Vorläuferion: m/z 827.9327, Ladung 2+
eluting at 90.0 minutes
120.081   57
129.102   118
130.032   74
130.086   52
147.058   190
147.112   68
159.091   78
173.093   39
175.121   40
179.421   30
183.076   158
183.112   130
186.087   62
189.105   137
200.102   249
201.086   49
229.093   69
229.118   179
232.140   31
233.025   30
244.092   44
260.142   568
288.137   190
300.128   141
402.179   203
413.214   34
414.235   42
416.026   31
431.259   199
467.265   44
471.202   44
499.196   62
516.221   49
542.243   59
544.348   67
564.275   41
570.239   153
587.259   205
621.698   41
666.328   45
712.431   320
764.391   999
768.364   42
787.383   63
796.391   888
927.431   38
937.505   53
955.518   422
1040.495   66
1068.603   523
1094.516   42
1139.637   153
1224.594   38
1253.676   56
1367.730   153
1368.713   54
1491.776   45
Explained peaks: 147.112 [y1] | 431.259 [y4] | 544.348 [y5] | 712.431 [y7] | 955.518 [y9] | 1068.603 [y10] | 1139.637 [y11] | 1253.676 [y12] | 1367.730 [y13] | 288.137 [b2] | 402.179 [b3] | 516.221 [b4] | 587.259 [b5] | 1224.594 [b11] | 129.102 [y1-H2O] | 130.086 [y1-NH3] | 414.235 [y4-NH3] | 937.505 [y9-H2O] | 499.196 [b4-NH3] | 570.239 [b5-NH3] | 147.058 [a1] | 260.142 [a2] | 186.087 [int. NA] | 229.093 [int. NN] | 244.092 [int. EN] | 300.128 [int. NNA] | 413.214 [int. LNNA]
Interpretation: C[+71.0371]LNNAIENPALNAVK (prob. 0.70); none of these (prob. 0.30)
Precursor neutral mass: 1653.851 Da

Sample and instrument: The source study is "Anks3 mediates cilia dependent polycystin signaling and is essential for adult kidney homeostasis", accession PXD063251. Derived from Mus musculus. enzyme=trypsin. Acquisition instrument: Q Exactive Plus.